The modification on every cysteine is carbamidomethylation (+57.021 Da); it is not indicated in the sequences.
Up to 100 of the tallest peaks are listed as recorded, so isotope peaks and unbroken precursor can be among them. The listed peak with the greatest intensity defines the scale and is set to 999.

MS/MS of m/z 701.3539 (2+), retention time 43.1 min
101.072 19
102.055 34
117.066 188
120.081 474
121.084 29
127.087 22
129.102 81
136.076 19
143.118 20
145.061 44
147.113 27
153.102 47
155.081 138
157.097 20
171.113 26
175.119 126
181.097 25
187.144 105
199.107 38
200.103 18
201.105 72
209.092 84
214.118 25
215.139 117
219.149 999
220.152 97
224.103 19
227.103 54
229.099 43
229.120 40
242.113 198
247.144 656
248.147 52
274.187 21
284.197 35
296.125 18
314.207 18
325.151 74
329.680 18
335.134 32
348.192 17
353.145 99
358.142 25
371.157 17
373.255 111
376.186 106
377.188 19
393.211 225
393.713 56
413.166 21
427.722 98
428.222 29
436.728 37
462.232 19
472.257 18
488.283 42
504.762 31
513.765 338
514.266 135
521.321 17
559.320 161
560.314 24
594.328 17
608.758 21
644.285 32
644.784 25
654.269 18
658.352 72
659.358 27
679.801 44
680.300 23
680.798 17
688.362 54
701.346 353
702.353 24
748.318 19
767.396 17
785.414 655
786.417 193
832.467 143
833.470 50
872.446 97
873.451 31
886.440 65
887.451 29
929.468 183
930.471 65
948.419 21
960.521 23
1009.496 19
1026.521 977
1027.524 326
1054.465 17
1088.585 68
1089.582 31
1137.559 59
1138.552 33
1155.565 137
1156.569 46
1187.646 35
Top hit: FVEPGSPEADVVR
Certainty: 99%
Modifications: none
Chemical formula: C62H96N16O21
Calculated monoisotopic mass: 1400.6936 Da
Precursor mass error: -0.2 ppm
From protein: Isoleucine--tRNA ligase (ileS, Q1CZ22)
Order not fixed by the main ion series: F1-V2
Peak annotations:
m/z 102.06: E immonium
m/z 117.07: internal-GS-CO
m/z 120.08: F immonium
m/z 121.08: F immonium M+1
m/z 127.09: internal-PG-CO
m/z 145.06: internal-GS
m/z 155.08: internal-PG
m/z 175.12: y1
m/z 199.11: internal-EP-CO
m/z 209.09: internal-EP-H2O
m/z 219.15: a2
m/z 220.15: a2 M+1
m/z 224.10: internal-PGS-H2O
m/z 227.10: internal-EP
m/z 229.12: internal-VE
m/z 242.11: internal-PGS
m/z 247.14: b2
m/z 248.15: b2 M+1
m/z 274.19: y2
m/z 348.19: a3
m/z 371.16: internal-EPGS
m/z 373.26: y3
m/z 376.19: b3
m/z 377.19: b3 M+1
m/z 393.21: y7 2+
m/z 393.71: y7 2+ M+1
m/z 413.17: internal-PEAD
m/z 427.72: y8-H2O 2+
m/z 428.22: y8-H2O 2+ M+1
m/z 436.73: y8 2+
m/z 488.28: y4
m/z 504.76: y10-H2O 2+
m/z 513.77: y10 2+
m/z 514.27: y10 2+ M+1
m/z 559.32: y5
m/z 688.36: y6
m/z 785.41: y7
m/z 786.42: y7 M+1
m/z 872.45: y8
m/z 873.45: y8 M+1
m/z 929.47: y9
m/z 930.47: y9 M+1
m/z 1009.50: y10-NH3
m/z 1026.52: y10
m/z 1027.52: y10 M+1
m/z 1137.56: y11-H2O
m/z 1138.55: y11-H2O M+1
m/z 1155.57: y11
m/z 1156.57: y11 M+1

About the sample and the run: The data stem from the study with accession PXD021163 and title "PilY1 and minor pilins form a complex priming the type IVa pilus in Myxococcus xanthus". The sample comes from Myxococcus xanthus DK 1622. Recorded for this sample: strain: DK1622 derivative. Enzymatic digestion was performed using trypsin. Instrument: Q Exactive.